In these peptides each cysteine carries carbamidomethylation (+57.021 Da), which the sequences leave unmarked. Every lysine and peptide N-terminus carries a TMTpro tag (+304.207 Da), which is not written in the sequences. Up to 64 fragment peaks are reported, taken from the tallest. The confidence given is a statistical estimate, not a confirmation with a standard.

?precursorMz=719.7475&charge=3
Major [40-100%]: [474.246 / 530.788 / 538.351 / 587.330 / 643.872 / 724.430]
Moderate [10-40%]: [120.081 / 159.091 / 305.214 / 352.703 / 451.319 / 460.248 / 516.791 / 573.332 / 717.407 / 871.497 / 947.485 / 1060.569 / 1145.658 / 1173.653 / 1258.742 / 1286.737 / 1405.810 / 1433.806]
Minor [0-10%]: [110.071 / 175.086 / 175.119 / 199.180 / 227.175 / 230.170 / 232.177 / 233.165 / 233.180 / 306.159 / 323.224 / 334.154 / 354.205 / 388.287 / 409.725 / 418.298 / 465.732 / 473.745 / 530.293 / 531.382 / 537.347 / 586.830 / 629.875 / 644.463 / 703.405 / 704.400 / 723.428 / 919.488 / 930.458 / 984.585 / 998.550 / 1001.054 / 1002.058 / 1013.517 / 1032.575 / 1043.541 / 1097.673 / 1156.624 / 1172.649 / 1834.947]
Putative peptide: RQDNEILIFWSK
Confidence: confident
Elemental formula: C87[13C]14H159N21[15N]4O26; Calculated monoisotopic mass: 2156.2239 Da; Precursor error: -1.5 ppm; Bonds covered: 9 of 11; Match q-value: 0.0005; Protein: C-reactive protein (CRP, P02741); Precursor neutral mass: 2156.221 Da; Residues whose order the peaks leave open: R1-D3
Explained peaks:
  120.081 immonium F
  159.091 immonium W
  199.180 int IL-CO
  227.175 int IL
  305.214 cleaved tag
  306.159 int FW-CO
  334.154 int FW
  352.703 b3++
  354.205 y3-NH3++
  409.725 b4++
  451.319 y1
  465.732 b5-NH3++
  474.246 b5++
  530.788 b6++
  538.351 y2
  587.330 b7++
  643.872 b8++
  704.400 b3
  717.407 b9++
  724.430 y3
  871.497 y4
  919.488 a5
  930.458 b5-NH3
  947.485 b5
  984.585 y5
  1032.575 a6
  1043.541 b6-NH3
  1060.569 b6
  1097.673 y6
  1145.658 a7
  1156.624 b7-NH3
  1173.653 b7
  1258.742 a8
  1286.737 b8
  1405.810 a9
  1433.806 b9

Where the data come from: Species of origin: Homo sapiens. Protease for the digest: trypsin. How were the spectra acquired? On Orbitrap Exploris 480, using HCD.